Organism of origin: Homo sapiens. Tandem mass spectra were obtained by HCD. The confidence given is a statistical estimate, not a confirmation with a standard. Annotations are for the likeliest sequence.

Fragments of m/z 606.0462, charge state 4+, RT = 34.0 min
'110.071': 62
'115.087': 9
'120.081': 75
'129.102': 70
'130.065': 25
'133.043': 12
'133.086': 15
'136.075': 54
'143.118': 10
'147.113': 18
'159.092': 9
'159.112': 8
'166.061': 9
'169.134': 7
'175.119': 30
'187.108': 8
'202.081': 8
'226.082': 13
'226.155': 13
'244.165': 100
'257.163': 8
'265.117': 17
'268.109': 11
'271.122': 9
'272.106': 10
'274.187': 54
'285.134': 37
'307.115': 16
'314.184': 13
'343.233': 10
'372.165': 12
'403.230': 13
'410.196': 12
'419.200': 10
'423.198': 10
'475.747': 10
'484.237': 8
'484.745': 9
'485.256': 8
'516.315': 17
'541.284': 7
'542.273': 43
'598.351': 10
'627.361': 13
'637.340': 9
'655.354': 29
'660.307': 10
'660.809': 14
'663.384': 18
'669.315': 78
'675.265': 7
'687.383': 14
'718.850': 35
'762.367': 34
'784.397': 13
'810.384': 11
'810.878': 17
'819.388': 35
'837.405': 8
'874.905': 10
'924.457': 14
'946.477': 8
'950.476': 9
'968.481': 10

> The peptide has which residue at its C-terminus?
The residue is arginine (R).

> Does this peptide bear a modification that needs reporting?
Yes, the peptide carries carbamidomethylation on C12.

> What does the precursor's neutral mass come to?
2420.156 Da, found by subtracting 1.00728 from the m/z and multiplying the difference by 4.

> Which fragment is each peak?
Imm-H = 110.071, Imm-F = 120.081, Imm-C(cam) = 133.043, SV-CO internal = 159.112, y1 = 175.119, SV internal = 187.108, NS internal = 202.081, y2-NH3 = 257.163, y2 = 274.187, b2 = 285.134, b3 = 372.165, y3 = 403.230, b9-H2O++ = 484.237, y4 = 516.315, b5 = 542.273, a6 = 627.361, b6-H2O = 637.340, b6 = 655.354, y10-H2O++ = 660.307, y10-NH3++ = 660.809, y5 = 663.384, y10++ = 669.315, y11++ = 718.850, y12++ = 762.367, b7 = 784.397, y13-H2O++ = 810.384, y13-NH3++ = 810.878, y13++ = 819.388, y14-H2O++ = 874.905

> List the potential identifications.
FHSLGIENSVEC[Carbamidomethyl]RNDFLEVR - 99%

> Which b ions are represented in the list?
b2, b3, b5, b6 and b7.

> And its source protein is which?
Cubilin (CUBN, O60494), residues 3437 to 3456.

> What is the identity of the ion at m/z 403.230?
The signal at m/z 403.230 is annotated y3: the last 3 residues (EVR), charge 1+.

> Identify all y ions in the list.
y1, y2, y3, y4, y5, y10, y11, y12 and y13.